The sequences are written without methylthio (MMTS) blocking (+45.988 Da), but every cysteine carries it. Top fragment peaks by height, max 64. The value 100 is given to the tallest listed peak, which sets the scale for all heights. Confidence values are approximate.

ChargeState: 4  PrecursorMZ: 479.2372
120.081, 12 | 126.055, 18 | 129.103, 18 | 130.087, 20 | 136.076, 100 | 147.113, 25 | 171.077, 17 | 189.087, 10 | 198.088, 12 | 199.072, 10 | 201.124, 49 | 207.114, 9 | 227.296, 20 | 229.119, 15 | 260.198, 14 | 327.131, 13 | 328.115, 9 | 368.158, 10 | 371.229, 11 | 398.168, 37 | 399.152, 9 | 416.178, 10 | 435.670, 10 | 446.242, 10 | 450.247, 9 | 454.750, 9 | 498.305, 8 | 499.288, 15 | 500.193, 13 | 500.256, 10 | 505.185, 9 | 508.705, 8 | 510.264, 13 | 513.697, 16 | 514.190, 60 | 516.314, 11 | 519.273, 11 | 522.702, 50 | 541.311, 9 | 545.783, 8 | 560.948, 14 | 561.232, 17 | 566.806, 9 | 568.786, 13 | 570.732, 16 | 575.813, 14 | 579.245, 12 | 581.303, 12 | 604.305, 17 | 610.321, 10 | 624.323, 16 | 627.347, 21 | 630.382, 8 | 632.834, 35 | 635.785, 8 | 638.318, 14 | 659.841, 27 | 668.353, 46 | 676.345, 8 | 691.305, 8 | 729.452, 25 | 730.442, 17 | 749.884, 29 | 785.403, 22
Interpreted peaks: y1+ = 147.113 | y2+ = 260.198 | y4+ = 516.314 | y8++ = 519.273 | y9++ = 575.813 | y10++ = 632.834 | y11++ = 668.353 | y12++ = 749.884 | y13++ = 785.403 | b4+ = 416.178 | b5+ = 579.245 | y1-H2O+ = 129.103 | y1-NH3+ = 130.087 | y3-NH3+ = 371.229 | y4-H2O+ = 498.305 | y4-NH3+ = 499.288 | y5-NH3+ = 627.347 | y8-H2O++ = 510.264 | y9-H2O++ = 566.806 | y10-NH3++ = 624.323 | y11-NH3++ = 659.841 | b2-H2O+ = 198.088 | b2-NH3+ = 199.072 | b3-H2O+ = 327.131 | b3-NH3+ = 328.115 | b4-H2O+ = 398.168 | b4-NH3+ = 399.152 | b5-H2O+ = 561.232 | immonium Y = 136.076
Peptide call: QSEAYANIELLQQQIK and a calcium ion in place of two protons (+37.947 Da), position not fixed by the fragments, probability 90%
Measured neutral mass: 1912.920 Da

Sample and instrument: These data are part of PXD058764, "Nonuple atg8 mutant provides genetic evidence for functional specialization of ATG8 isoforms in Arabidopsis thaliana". The sample analysed here came from Arabidopsis thaliana. Conditions of this sample: strain: Col-0; material: seedlings, 7-day-old; extract: streptavidin pull-down of biotinylated proteins, on-bead trypsin digest. Digestion protease: trypsin. Data were collected with HCD fragmentation on Orbitrap Exploris 480.